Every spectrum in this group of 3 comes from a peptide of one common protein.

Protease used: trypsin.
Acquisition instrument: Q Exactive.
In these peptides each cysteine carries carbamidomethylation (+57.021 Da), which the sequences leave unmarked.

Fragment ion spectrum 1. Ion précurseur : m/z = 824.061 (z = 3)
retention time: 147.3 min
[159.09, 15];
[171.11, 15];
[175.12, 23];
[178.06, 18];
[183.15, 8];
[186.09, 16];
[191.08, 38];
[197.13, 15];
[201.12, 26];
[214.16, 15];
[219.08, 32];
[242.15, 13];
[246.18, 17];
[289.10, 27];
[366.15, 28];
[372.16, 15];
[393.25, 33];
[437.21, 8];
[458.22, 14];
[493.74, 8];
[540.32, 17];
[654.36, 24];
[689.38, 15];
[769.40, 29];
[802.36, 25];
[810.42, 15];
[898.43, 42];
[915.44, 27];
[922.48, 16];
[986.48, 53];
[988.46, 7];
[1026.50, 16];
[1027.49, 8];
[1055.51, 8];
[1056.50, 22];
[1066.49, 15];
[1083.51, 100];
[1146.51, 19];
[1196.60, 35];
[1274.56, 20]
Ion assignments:
171.11,int LG
186.09,int GQ
191.08,a2
197.13,y3(2+)
214.16,int QL-CO
219.08,b2
242.15,int QL
246.18,y2
289.10,int CQ
366.15,b3
393.25,y3
437.21,int LGHE
458.22,b8(2+)
493.74,b9(2+)
540.32,y4
654.36,y5
769.40,y6
802.36,b7
898.43,y7
915.44,b8
922.48,b9-CH4SO
986.48,b9
1026.50,y8
1066.49,y9-NH3
1083.51,y9
1146.51,b10
1196.60,y10
1274.56,b11
Candidates, best first:
* M[Oxidation]AFLGHELACQLGQEDNFFVK 0.90

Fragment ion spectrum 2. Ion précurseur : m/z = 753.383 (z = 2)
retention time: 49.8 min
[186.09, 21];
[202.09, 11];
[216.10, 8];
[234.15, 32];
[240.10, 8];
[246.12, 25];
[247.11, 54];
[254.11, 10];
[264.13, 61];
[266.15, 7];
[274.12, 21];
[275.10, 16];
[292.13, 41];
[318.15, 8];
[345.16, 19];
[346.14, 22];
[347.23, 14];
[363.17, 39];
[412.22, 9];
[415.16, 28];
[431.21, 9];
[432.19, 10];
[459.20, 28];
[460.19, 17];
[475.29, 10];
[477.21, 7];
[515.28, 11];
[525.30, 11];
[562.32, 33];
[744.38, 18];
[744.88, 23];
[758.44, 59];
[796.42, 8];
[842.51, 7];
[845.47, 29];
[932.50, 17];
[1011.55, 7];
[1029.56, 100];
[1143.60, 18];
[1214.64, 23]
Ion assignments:
186.09,int AN
216.10,int SQ
234.15,y2
264.13,a2
274.12,b2-H2O
275.10,b2-NH3
292.13,b2
345.16,b3-H2O
346.14,b3-NH3
347.23,y3
363.17,b3
412.22,int PVSQ
459.20,b4-H2O
475.29,y4
477.21,b4
515.28,y10(2+)
525.30,int PVSQI
562.32,y5
744.38,precursor-H2O(2+)
744.88,precursor-H2O(2+) M+1
758.44,y7
845.47,y8
932.50,y9
1011.55,y10-H2O
1029.56,y10
1143.60,y11
1214.64,y12
Candidates, best first:
* QYANPSSPVSQISK 0.99

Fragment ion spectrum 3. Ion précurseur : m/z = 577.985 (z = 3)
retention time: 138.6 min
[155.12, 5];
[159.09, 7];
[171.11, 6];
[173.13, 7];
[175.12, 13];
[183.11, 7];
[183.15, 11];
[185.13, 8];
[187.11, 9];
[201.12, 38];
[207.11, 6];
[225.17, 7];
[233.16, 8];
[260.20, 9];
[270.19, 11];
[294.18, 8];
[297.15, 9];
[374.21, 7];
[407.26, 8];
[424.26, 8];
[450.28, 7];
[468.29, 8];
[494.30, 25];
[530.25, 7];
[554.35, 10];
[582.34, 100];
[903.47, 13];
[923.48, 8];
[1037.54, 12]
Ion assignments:
173.13,int IS-CO
175.12,b3-H2O(2+)
183.11,int IS-H2O
201.12,int IS
260.20,y2
270.19,b2
407.26,y3
450.28,b4-H2O
468.29,b4
494.30,y4
554.35,a5
582.34,b5
923.48,y8
Candidates, best first:
* RLPTNINSDNISFLK 0.99

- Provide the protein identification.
  Thiazole synthase (thiG, A0T103, Thalassiosira pseudonana).

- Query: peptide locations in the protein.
  RLPTNINSDNISFLK (50-64), MAFLGHELACQLGQEDNFFVK (89-109), QYANPSSPVSQISK (254-267).

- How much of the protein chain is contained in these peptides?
  19% of the sequence (50 out of 269 residues).